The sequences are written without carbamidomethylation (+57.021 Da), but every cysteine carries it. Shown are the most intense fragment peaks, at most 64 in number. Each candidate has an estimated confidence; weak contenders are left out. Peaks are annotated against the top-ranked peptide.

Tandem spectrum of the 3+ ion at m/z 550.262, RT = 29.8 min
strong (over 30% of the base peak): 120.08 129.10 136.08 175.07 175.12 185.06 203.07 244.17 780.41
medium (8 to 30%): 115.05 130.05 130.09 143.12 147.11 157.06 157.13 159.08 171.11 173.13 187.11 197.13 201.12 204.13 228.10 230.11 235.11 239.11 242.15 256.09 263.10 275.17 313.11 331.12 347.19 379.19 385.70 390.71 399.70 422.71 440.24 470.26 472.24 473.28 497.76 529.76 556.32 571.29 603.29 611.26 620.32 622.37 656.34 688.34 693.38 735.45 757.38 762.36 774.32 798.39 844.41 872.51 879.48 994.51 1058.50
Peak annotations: 175.12 [y(1)] | 473.28 [y(4)] | 620.32 [y(5)] | 757.38 [y(6)] | 379.19 [y(6)++] | 844.41 [y(7)] | 422.71 [y(7)++] | 472.24 [y(8)++] | 1058.50 [y(9)] | 529.76 [y(9)++] | 603.29 [y(10)++] | 688.34 [y(12)++] | 203.07 [b(2)] | 331.12 [b(4)] | 556.32 [y(5)-CH4SO] | 693.38 [y(6)-CH4SO] | 347.19 [y(6)-CH4SO++] | 780.41 [y(7)-CH4SO] | 390.71 [y(7)-CH4SO++] | 879.48 [y(8)-CH4SO] | 440.24 [y(8)-CH4SO++] | 994.51 [y(9)-CH4SO] | 497.76 [y(9)-CH4SO++] | 571.29 [y(10)-CH4SO++] | 656.34 [y(12)-CH4SO++] | 185.06 [b(2)-H2O] | 256.09 [b(3)-H2O] | 313.11 [b(4)-H2O] | 175.07 [a(2)] | 242.15 [int(AGL)] | 120.08 [immonium F]
Ranked matches:
#1 DSAGLFDVSHM(+15.99)GQLR: 99%
PTMs: oxidation on M11
Formula: C69H109N21O24S
Calculated monoisotopic mass: 1647.7675 Da
Species: Aliivibrio salmonicida
Order taken from the database: D1-S2, G12-L14

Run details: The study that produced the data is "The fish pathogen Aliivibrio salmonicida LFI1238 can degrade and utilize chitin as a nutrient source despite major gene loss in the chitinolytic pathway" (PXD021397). Biological source: Aliivibrio salmonicida LFI1238. The protease used was trypsin. Instrument: Q Exactive; fragmentation: HCD.